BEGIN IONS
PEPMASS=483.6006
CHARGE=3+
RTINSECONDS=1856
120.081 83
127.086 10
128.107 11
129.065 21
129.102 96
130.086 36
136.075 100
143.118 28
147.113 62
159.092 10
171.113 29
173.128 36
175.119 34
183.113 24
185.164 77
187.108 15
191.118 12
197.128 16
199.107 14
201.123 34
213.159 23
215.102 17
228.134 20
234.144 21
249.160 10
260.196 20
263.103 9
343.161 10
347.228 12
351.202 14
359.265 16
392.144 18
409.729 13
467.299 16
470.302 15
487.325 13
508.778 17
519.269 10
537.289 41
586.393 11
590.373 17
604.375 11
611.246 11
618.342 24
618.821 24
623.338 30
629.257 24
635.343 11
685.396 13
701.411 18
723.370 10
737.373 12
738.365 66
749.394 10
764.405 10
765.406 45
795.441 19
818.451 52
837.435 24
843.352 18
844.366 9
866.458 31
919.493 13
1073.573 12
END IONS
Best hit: VLYGPTPVRDGFK
Estimated confidence: very strong, 99%
Other possibilities: none found
PTMs: none
Chemical formula: C68H105N17O18
Backbone bonds with an ion: 7 of 12
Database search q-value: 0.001
Neutral mass: 1447.780 Da
Order taken from the database: V1-L2, P7-D10, G11-F12
Fragment assignments: 147.11: y1; 351.20: y3; 818.45: y7; 409.73: y7^2; 919.49: y8; 508.78: y9^2; 1073.57: y10; 537.29: y10^2; 618.82: y11^2; 213.16: b2; 129.10: y1-18; 130.09: y1-17; 185.16: a2; 120.08: immonium F; 136.08: immonium Y

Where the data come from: The protein sample was treated with trypsin for digestion. Instrument: Q Exactive HF (fragmentation by HCD).